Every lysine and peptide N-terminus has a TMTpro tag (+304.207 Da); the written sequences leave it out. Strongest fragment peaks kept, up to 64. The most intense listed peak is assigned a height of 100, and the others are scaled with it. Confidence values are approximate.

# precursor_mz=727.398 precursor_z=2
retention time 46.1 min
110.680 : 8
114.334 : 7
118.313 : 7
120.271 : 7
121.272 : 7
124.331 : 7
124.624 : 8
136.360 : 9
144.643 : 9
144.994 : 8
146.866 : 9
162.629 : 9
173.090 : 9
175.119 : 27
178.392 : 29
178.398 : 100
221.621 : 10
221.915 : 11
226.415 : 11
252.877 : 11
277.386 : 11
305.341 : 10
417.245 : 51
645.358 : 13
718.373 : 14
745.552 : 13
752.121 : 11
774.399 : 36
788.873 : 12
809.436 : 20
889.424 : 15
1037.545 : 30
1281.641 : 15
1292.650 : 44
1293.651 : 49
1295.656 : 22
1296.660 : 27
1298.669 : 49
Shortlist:
1. FIDELDIER (very strong, 98%)
Mods: only the fixed ones; Monoisotopic mass: 1452.7785 Da; Cleavages seen: 5 of 8; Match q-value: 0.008; Protein match: Repressor of RNA polymerase III transcription MAF1 (MAF1, P41910); Position in protein: 3-11; Organism: Saccharomyces cerevisiae; Stretches of unproven order: F1-I2, L5-D6, I7-E8
What each peak is:
110.680 : 8 ?
114.334 : 7 ?
118.313 : 7 ?
120.271 : 7 ?
121.272 : 7 ?
124.331 : 7 ?
124.624 : 8 ?
136.360 : 9 ?
144.643 : 9 ?
144.994 : 8 ?
146.866 : 9 ?
162.629 : 9 ?
173.090 : 9 ?
175.119 : 27 y1
178.392 : 29 ?
178.398 : 100 ?
221.621 : 10 ?
221.915 : 11 ?
226.415 : 11 ?
252.877 : 11 ?
277.386 : 11 ?
305.341 : 10 ?
417.245 : 51 y3
645.358 : 13 y5
718.373 : 14 ?
745.552 : 13 ?
752.121 : 11 ?
774.399 : 36 y6
788.873 : 12 ?
809.436 : 20 b4
889.424 : 15 y7
1037.545 : 30 b6
1281.641 : 15 ?
1292.650 : 44 ?
1293.651 : 49 ?
1295.656 : 22 ?
1296.660 : 27 ?
1298.669 : 49 ?

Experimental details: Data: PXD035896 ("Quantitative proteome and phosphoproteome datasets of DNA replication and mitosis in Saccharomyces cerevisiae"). Taxonomy: Saccharomyces cerevisiae. Sample details: strain: W303; material: cells; genotype: wild type; medium: YEPD (yeast extract, peptone, glucose); method: TMT isobaric labelling. Proteins were digested with trypsin. Fragmentation technique: HCD.